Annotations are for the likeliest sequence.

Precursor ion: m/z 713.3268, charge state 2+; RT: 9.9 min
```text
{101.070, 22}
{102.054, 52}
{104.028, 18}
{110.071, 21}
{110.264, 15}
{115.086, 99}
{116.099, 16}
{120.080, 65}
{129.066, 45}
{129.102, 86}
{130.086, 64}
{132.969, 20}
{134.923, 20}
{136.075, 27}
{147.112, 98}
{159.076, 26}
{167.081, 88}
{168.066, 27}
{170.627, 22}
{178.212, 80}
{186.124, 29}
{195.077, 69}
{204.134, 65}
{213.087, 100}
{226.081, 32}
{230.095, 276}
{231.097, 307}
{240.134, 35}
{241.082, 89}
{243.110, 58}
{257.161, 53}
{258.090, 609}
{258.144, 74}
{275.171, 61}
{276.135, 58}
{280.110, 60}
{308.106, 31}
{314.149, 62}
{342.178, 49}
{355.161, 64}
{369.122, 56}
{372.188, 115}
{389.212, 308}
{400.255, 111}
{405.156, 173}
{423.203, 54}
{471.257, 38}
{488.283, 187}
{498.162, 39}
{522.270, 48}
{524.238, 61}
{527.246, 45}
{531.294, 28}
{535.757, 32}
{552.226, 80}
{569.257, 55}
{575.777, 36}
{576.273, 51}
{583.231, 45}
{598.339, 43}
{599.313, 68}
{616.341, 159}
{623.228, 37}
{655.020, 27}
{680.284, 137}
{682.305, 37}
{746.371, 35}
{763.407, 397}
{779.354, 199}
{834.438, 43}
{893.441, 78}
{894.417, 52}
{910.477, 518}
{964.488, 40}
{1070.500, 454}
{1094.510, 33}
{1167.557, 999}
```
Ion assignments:
147.112	y1+
275.171	y2+
389.212	y3+
488.283	y4+
616.341	y5+
763.407	y6+
910.477	y7+
1070.500	y8+
535.757	y8++
1167.557	y9+
129.102	y1-H2O+
130.086	y1-NH3+
257.161	y2-H2O+
258.144	y2-NH3+
372.188	y3-NH3+
471.257	y4-NH3+
599.313	y5-NH3+
893.441	y7-NH3+
527.246	y8-NH3++
241.082	b2-H2O+
498.162	b4-H2O+
102.054	a1+
231.097	a2+
230.095	internal PC[Carbamidomethyl]-CO
243.110	internal NQ
258.090	internal PC[Carbamidomethyl]
276.135	internal FQ
280.110	internal C[Carbamidomethyl]F-CO
308.106	internal C[Carbamidomethyl]F
342.178	internal QVN
405.156	internal PC[Carbamidomethyl]F
423.203	internal FFQ
522.270	internal FFQV
552.226	internal PC[Carbamidomethyl]FF
583.231	internal C[Carbamidomethyl]FFQ
680.284	internal PC[Carbamidomethyl]FFQ
779.354	internal PC[Carbamidomethyl]FFQV
101.070	imm Q
120.080	imm F
Likeliest peptide: EEPC[Carbamidomethyl]FFQVNQK (confidence 99%)
Modified residues: carbamidomethylation on C4 | Chemical formula: C63H92N16O20S | Monoisotopic mass: 1424.6395 Da | Precursor error: -0.3 ppm | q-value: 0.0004 | Measured neutral mass: 1424.639 Da | Residues the ladder does not order: none

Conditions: The enzyme used for digestion was trypsin. Recorded on Orbitrap Fusion Lumos.